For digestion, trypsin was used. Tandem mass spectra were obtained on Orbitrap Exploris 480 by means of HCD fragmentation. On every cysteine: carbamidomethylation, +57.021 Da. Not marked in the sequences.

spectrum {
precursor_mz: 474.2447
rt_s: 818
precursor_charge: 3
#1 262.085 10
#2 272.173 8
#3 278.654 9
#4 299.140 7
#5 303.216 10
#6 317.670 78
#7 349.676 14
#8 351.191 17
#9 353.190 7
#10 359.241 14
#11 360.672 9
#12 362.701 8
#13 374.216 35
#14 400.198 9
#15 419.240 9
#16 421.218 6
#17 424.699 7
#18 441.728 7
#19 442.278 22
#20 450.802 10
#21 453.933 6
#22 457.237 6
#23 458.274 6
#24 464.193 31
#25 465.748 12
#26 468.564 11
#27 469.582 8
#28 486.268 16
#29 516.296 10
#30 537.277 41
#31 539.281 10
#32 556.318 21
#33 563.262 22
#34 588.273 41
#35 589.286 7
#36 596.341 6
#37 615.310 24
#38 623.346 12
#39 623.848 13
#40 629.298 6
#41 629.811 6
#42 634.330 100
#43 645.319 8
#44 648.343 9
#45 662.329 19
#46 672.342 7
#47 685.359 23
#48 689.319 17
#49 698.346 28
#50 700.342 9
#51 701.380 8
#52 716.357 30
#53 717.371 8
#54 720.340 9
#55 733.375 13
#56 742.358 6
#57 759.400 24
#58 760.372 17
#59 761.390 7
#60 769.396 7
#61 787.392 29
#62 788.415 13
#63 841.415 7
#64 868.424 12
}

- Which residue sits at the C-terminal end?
  Arginine (R).

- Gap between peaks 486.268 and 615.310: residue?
  gap=129.042; residue=glutamate (E); residue mass=129.043

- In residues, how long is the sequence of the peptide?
  13 amino acid residues.

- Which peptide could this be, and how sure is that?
  - RESIETAPYGAAR (prob. 99%)

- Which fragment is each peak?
  - 634.330: y6
- 317.670: y6(2+)
- 537.277: y5
- 374.216: y4
- 716.357: b6
- 787.392: b7
- 698.346: b6-H2O
- 615.310: b5
- 759.400: a7
- 486.268: b4
- 349.676: b6-H2O(2+)
- 468.564: precursor-NH3(3+)
- 353.190: y7(2+)
- 458.274: a4

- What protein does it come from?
  Peptidase M16 (BHS09_00035, A0AAE6FU87), residues 169 to 181 (shared; other genes: 1).

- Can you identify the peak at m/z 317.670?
  The m/z 317.670 peak is y6(2+), meaning the last 6 residues (PYGAAR), charge 2+.

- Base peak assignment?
  m/z 634.330 is y6: the last 6 residues (PYGAAR), charge 1+.